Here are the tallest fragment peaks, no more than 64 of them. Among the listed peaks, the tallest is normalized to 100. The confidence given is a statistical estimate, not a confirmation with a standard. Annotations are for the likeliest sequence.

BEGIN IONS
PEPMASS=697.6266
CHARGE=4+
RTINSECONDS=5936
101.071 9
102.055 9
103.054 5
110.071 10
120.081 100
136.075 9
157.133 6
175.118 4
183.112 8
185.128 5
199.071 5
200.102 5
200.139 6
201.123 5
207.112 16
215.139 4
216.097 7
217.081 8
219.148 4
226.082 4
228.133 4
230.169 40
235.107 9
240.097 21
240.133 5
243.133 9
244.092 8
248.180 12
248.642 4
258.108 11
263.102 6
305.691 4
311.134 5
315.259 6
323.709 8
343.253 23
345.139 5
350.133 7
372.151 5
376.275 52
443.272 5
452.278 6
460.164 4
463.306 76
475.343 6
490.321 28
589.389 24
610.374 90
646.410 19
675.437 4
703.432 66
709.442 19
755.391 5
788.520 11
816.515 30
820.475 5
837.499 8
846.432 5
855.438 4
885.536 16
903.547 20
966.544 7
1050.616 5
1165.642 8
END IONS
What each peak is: 101.071 imm. Q, 102.055 imm. E, 120.081 imm. F, 157.133 internal AL-CO, 183.112 internal LS-H2O, 185.128 internal AL, 199.071 internal DT-H2O, 200.102 internal QA, 200.139 internal QV-CO, 201.123 internal LS, 207.112 internal SF-CO, 215.139 internal LE-CO, 216.097 internal TN, 217.081 internal DT, 226.082 internal NE-H2O, 228.133 internal QV, 230.169 tag ion, 235.107 internal SF, 240.097 internal EQ-H2O, 243.133 internal LE, 244.092 internal NE, 258.108 internal EQ, 263.102 internal FD, 305.691 y3++, 315.259 a1, 343.253 b1, 345.139 internal TNE, 350.133 internal SFD, 372.151 internal NEQ, 376.275 y1, 460.164 internal DTNE, 463.306 y2, 490.321 b2, 589.389 b3, 610.374 y3, 646.410 b4, 675.437 a5, 703.432 b5, 709.442 y4, 788.520 a6, 816.515 b6, 820.475 y5-NH3, 837.499 y5, 885.536 b7-H2O, 903.547 b7, 966.544 y6, 1050.616 b8, 1165.642 b9
Candidate: (tmt)-LFVGGLSFDTNEQALEQVFSK(tmt)
Probability correct: 99%
Other contenders: none
Mods: a TMT 6/10/11-plex tag on the N-terminus and a TMT 6/10/11-plex tag on K21
Elemental formula: C122[13C]8H201N27[15N]2O38
Share of listed intensity explained: 90%
Protein match: Cold-inducible RNA-binding protein (Cirbp, P60824)
Protein's organism: Mus musculus
Observed mass: 2786.477 Da
Stretches of unproven order: T10-L15

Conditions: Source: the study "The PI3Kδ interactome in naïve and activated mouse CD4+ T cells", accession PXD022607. Origin (species): Mus musculus. The sample: material: CD4+ T cell blasts; extract: streptavidin affinity purification; mixed: p110δ-AviTag vs control pull-down, unstimulated vs TCR-stimulated. The digestion used trypsin. Precursors were fragmented using HCD; instrument: Q Exactive Plus.